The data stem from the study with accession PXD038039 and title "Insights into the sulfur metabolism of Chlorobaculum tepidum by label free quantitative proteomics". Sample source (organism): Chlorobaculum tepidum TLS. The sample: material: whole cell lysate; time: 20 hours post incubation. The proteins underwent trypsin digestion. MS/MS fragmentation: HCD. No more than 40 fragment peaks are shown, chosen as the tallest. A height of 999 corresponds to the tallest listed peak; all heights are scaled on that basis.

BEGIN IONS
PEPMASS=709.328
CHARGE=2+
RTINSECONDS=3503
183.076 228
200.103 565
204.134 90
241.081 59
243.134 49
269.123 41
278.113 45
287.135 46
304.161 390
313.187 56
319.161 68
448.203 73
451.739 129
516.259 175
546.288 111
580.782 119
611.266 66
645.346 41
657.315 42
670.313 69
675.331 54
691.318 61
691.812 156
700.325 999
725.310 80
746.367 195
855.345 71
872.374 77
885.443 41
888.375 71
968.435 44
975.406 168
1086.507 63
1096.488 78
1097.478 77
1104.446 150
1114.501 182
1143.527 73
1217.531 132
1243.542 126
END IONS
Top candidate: QEEERAELEER - confident
Mods: none; Matched intensity: 60%; Bonds covered: 8 of 10; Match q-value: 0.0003; From protein: DNA-directed RNA polymerase subunit omega (CT0248, Q8KFS4); Location: 33-43; Precursor neutral mass: 1416.641 Da; Specificity: one end was not made by the enzyme
Fragment assignments:
m/z 304.161: y2
m/z 546.288: y4
m/z 675.331: y5
m/z 746.367: y6
m/z 451.739: y7²⁺
m/z 516.259: y8²⁺
m/z 580.782: y9²⁺
m/z 872.374: b7
m/z 1114.501: b9
m/z 1243.542: b10
m/z 287.135: y2-NH3
m/z 657.315: y5-H2O
m/z 885.443: y7-NH3
m/z 1143.527: y9-NH3
m/z 241.081: b2-NH3
m/z 855.345: b7-NH3
m/z 968.435: b8-NH3
m/z 1096.488: b9-H2O
m/z 1097.478: b9-NH3
m/z 1086.507: a9
m/z 700.325: parent-H2O²⁺
m/z 243.134: internal EL